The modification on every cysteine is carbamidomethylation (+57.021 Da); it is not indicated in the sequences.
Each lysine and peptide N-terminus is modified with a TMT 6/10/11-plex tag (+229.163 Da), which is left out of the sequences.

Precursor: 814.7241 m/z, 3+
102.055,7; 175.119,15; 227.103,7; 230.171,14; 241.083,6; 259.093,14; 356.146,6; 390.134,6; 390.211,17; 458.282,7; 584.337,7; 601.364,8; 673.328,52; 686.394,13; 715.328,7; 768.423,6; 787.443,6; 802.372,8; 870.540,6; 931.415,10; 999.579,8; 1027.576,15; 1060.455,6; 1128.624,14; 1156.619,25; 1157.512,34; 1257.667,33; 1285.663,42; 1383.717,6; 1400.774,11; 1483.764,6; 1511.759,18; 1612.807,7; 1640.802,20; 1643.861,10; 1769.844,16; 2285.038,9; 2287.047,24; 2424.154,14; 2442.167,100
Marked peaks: 102.06 = imm. E | 175.12 = y1 | 227.10 = int. EP | 230.17 = cleaved tag | 241.08 = int. EE-H2O | 259.09 = int. EE | 356.15 = int. EEP | 390.21 = y4 | 584.34 = b3-NH3 | 601.36 = b3 | 673.33 = y7 | 768.42 = b5-NH3 | 802.37 = y8 | 931.42 = y9 | 999.58 = a7 | 1027.58 = b7 | 1060.46 = y10 | 1128.62 = a8 | 1156.62 = b8 | 1157.51 = y11 | 1257.67 = a9 | 1285.66 = b9 | 1483.76 = a11 | 1511.76 = b11 | 1612.81 = a12 | 1640.80 = b12 | 1769.84 = b13 | 2442.17 = parent
Candidate peptides:
* SQRPSLEEEPEEEPGEGGTR, probability 99%
Molecular formula: C97[13C]4H161N28[15N]O41; Calculated mass: 2441.1509 Da; Share of listed intensity explained: 81%; Protein: Protein phosphatase 1 regulatory subunit 3E (PPP1R3E, Q9H7J1); Position in protein: 29-48; Neutral mass: 2441.150 Da; Residues whose order the peaks leave open: S1-R3, P4-E7, P14-E16, G17-T19

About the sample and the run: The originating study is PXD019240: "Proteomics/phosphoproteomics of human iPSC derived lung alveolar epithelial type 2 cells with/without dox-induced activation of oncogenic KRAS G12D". The material is from Homo sapiens. Sample details: strain: iPSC line with NKX2-1 GFP and SFTPC tdTomato reporters; material: iPSC-derived alveolar epithelial type 2 cells; genotype: doxycycline-inducible KRAS G12D in AAVS1; extract: whole proteome; tmt mix: doxycycline vs vehicle. Digestion enzyme: trypsin. Analysis was carried out on Q Exactive HF-X. Fragment m/z values are singly charged equivalents where a charge could be assigned, and as recorded otherwise.